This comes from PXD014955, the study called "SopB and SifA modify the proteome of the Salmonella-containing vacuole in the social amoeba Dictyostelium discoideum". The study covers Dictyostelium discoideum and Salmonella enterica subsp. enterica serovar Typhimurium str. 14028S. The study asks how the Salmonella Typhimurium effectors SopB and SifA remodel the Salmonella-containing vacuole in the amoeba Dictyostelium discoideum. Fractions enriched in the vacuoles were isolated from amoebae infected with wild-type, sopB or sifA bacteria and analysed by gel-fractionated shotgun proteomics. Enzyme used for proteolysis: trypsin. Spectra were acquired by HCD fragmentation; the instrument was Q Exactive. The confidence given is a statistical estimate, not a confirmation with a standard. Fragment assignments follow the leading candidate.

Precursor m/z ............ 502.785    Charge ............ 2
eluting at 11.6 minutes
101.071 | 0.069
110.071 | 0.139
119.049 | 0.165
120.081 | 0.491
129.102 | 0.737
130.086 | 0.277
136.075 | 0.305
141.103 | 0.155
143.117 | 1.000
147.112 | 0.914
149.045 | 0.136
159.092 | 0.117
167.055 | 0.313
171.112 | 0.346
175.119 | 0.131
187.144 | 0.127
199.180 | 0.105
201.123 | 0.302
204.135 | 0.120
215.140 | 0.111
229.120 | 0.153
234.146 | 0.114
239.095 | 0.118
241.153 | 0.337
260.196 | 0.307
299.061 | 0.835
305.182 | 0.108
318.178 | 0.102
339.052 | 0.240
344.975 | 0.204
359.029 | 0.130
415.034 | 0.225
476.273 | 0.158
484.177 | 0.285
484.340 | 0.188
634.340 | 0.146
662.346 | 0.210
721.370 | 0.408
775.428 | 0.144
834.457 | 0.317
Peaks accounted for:
147.11,y1 +K
234.15,y2 +S
305.18,y3 +A
634.34,y6 +TID
721.37,y7 +S
834.46,y8 +L
171.11,b2 +GI
129.10,y1-18
130.09,y1-17
143.12,a2
Suggested sequence: GILSTIDASK
ID confidence: 99%
Modifications: none | Share of listed intensity explained: 40% | Cleavages seen: 6 of 9 | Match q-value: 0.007 | From protein: Adenylate kinase (adkA, Q54QJ9) | Residues: 218-227 | Taxon: Dictyostelium discoideum | Precursor neutral mass: 1003.555 Da